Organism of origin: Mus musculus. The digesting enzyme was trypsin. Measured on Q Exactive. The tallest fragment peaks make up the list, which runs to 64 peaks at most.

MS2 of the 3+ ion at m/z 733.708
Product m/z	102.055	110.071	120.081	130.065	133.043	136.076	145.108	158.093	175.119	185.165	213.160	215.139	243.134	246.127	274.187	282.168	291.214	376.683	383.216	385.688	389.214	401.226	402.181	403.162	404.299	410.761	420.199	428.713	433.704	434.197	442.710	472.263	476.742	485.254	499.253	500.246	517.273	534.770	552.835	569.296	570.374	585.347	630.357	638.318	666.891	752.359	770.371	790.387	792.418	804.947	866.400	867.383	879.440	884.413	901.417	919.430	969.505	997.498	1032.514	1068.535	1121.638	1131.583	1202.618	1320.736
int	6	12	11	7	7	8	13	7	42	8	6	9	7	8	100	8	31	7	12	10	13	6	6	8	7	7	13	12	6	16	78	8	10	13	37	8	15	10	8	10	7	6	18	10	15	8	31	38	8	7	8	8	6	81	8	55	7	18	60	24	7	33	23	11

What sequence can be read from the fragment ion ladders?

Given a precursor m/z of 733.708 and a charge of 3+, the neutral mass equals 2198.102 Da.

The y ions, taken from the C-terminus, build up from water plus a proton (19.018):
y1 175.119: +156.101 = R
y2 274.187: +99.068 = V
y3 389.214: +115.027 = D
y4 517.273: +128.059 = Q
y5 630.357: +113.084 = L/I
y6 790.387: +160.030 = C(+57.02)
y7 919.430: +129.043 = E
y8 1032.514: +113.084 = L/I
y9 1131.583: +99.069 = V
y10 1202.618: +71.035 = A
Remainder from the last y ion to MH+: 996.49 = a gap of unknown composition

b series, read from the N-terminus, beginning at a proton (1.007):
b1 282.168: +281.161 = H with the terminal +144.10
b2 383.216: +101.048 = T
b3 569.296: +186.080 = W
b5 770.371: +201.075 = a mass that would fit N + S
b6 884.413: +114.042 = N
b7 997.498: +113.085 = L/I
b8 1068.535: +71.037 = A

Partial sequence: (itraq4)-HTW[201.075]NLAVLEC(cam)LQDVR. Mass does not tell L from I, so L stands for either.

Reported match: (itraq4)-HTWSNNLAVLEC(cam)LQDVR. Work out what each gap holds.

The gap of 201.075 is SN, calculated 201.075.
The peptide's calculated mass is 2198.102 Da.

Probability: 99%
Peak identities: y1 175.12, y2 274.19, y3 389.21, y4 517.27, y5 630.36, y6 790.39, y7 919.43, y8 1032.51, y9 1131.58, y10 1202.62, b1 282.17, b2 383.22, b3 569.30, b5 770.37, b5²⁺ 385.69, b6 884.41, b6²⁺ 442.71, b7 997.50, b7²⁺ 499.25, b8 1068.54, b8²⁺ 534.77, y1-NH3 158.09, y4-NH3 500.25, y7-H2O 901.42, b4-H2O 638.32, b5-H2O 752.36, b5-H2O²⁺ 376.68, b6-H2O 866.40, b6-NH3 867.38, b6-H2O²⁺ 433.70, b6-NH3²⁺ 434.20, a7 969.51, internal VL-CO 185.17, internal VL 213.16, internal LE-CO 215.14, internal LE 243.13, internal C(cam)LQ 402.18, internal LEC(cam) 403.16, imm E 102.06, imm H 110.07, imm C(cam) 133.04, tag ion 145.11